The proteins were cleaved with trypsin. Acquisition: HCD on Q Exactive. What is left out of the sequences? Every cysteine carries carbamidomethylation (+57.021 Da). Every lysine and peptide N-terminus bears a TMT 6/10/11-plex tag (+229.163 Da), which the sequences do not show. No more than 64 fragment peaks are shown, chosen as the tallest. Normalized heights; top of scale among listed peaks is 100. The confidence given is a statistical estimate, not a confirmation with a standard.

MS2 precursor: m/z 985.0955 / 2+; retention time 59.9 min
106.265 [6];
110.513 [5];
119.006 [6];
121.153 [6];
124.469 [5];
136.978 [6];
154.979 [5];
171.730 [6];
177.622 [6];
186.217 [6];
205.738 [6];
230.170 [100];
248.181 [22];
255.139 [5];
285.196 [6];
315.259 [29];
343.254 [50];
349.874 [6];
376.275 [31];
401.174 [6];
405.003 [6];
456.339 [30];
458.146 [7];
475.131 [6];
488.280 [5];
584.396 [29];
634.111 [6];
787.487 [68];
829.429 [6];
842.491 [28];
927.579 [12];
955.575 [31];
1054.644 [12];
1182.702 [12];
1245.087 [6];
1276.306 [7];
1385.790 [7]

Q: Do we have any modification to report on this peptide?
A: No, none.

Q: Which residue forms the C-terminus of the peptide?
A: Lysine (K)

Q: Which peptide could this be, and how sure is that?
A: LLQSGGGLVQPGGSLK (99%)

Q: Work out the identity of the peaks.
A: 230.170 -> cleaved tag; 315.259 -> a(1); 343.254 -> b(1); 376.275 -> y(1); 456.339 -> b(2); 584.396 -> b(3); 787.487 -> y(6); 842.491 -> b(7); 927.579 -> a(8); 955.575 -> b(8); 1054.644 -> b(9); 1182.702 -> b(10); 1385.790 -> y(13)

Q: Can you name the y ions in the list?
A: y1, y6 and y13.